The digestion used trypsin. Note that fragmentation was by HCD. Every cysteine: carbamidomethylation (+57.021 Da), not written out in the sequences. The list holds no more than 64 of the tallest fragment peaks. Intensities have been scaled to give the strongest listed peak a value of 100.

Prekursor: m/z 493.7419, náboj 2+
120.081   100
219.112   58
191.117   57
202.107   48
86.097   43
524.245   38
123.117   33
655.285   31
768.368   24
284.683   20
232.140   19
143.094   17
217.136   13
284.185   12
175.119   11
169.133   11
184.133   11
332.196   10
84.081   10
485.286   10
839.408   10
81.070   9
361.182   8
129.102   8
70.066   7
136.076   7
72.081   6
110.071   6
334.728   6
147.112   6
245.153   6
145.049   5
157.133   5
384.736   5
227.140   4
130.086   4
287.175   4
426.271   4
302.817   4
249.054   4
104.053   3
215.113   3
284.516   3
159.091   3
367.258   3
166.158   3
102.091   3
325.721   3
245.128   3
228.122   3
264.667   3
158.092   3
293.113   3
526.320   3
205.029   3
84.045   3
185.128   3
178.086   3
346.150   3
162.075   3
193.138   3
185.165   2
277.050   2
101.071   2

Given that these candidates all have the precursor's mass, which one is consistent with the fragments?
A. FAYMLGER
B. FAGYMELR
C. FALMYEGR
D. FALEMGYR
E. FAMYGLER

C
Matched b and y fragment ions: 5 for A, 4 for B, 9 for C, 6 for D and 4 for E.

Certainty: confident, 99%
Fragment annotation: 175.119 = y1, 232.140 = y2, 361.182 = y3, 524.245 = y4, 655.285 = y5, 768.368 = y6, 839.408 = y7, 219.112 = b2, 332.196 = b3, 158.092 = y1-17, 215.113 = y2-17, 191.117 = a2, 157.133 = internal-AL-28, 185.128 = internal-AL, 293.113 = internal-YE, 84.045 = imm(E-18), 86.097 = imm(L/I), 104.053 = imm(M), 120.081 = imm(F), 136.076 = imm(Y)